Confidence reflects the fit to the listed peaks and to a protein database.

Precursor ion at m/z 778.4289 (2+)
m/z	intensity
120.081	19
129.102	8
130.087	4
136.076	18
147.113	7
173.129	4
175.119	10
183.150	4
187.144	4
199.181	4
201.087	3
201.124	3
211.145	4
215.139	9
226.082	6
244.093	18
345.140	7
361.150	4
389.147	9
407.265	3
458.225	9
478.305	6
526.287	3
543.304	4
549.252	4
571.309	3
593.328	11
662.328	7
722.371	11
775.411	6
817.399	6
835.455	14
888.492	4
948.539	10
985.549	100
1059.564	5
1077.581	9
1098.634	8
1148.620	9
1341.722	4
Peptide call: LTDQLPLIIVC[Carbamidomethyl]DR - 99%
Order not shown by the fragments: L1-T2, D3-Q4, I9-D12
Matched peaks: 175.12: y1 | 662.33: y5 | 775.41: y6 | 888.49: y7 | 985.55: y8 | 1098.63: y9 | 1341.72: y11 | 215.14: b2 | 458.23: b4 | 571.31: b5 | 187.14: a2 | 183.15: LP-CO internal | 211.15: LP internal | 345.14: TDQ internal
Probably mixed in: ENYAELLEDAFLK (2+, m/z 777.89): 147.11: y1 | 244.09: b2 | 407.27: y3 | 478.31: y4 | 593.33: y5 | 722.37: y6 | 835.46: y7 | 948.54: y8 | 1077.58: y9 | 1148.62: y10

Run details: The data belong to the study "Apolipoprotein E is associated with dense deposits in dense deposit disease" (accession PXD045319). Sampled organism(s): Homo sapiens. Conditions of this sample: material: laser-microdissected glomeruli (FFPE kidney biopsy). The protease used was trypsin.